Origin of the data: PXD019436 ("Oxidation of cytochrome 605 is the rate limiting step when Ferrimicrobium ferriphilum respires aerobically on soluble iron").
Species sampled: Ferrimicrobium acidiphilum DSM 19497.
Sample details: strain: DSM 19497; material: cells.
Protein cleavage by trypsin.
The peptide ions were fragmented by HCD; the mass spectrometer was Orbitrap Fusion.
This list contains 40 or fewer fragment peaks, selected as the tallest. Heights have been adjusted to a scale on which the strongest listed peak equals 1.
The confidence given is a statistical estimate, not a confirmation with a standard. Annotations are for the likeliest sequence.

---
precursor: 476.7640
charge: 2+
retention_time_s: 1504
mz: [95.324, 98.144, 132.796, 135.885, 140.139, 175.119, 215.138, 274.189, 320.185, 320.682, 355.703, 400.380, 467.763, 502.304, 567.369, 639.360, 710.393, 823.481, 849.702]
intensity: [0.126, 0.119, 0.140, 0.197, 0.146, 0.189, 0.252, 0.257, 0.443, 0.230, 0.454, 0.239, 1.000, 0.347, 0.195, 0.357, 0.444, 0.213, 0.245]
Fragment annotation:
* 175.119 = y1
* 274.189 = y2
* 502.304 = y4
* 639.360 = y5
* 320.185 = y5++
* 710.393 = y6
* 355.703 = y6++
* 823.481 = y7
* 215.138 = a2
* 467.763 = prec-H2O++
Ranking:
1) ELAHVEVR (99%)
PTMs: none
Molecular formula: C41H69N13O13
Precursor error: -0.3 ppm
Share of listed intensity explained: 71%
Bonds covered: 6 of 7
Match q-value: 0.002
Termini: one end was not made by the enzyme